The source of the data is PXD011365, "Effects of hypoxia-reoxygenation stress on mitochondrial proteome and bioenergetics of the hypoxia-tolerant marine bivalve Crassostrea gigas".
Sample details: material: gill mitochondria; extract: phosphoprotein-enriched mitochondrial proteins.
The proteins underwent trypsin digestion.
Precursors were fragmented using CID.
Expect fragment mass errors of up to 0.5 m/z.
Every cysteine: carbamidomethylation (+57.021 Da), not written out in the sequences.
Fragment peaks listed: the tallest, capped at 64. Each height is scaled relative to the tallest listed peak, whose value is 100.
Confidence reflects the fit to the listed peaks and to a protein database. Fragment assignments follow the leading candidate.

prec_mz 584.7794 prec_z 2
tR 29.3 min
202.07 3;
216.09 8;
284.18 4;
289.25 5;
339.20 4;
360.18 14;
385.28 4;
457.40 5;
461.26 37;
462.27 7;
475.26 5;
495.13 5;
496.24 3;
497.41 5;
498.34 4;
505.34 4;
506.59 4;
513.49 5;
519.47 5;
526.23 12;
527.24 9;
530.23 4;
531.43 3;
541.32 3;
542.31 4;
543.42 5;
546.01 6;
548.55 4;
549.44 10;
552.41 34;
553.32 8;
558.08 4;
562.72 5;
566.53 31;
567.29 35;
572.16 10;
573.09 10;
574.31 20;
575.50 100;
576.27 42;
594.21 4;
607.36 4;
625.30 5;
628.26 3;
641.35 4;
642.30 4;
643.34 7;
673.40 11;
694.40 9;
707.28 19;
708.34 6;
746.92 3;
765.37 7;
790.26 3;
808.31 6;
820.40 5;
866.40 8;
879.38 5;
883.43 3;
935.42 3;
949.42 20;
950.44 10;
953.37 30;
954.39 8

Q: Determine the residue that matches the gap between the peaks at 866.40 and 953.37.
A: Between the peaks lies a gap of 86.97, matching serine (S), for which the residue mass is 87.03.

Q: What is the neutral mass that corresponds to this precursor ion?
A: 1167.544 Da [(m/z − 1.00728) × 2].

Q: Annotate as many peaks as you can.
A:
607.36 → y5
694.40 → y6
765.37 → y7
866.40 → y8
953.37 → y9
216.09 → b2
935.42 → y9-H2O
575.50 → precursor-H2O 2+
954.39 → y9 isotope

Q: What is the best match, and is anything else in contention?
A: SQSTASDTLMK - 98%

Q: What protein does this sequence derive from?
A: Deleted in malignant brain tumors 1 protein (A0A8W8MSM1), residues 1011 to 1021 (other genes whose proteins hold it: 3).

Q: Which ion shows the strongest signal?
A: The ion precursor-H2O 2+ gives the peak at m/z 575.50; it corresponds to the whole peptide after loss of water.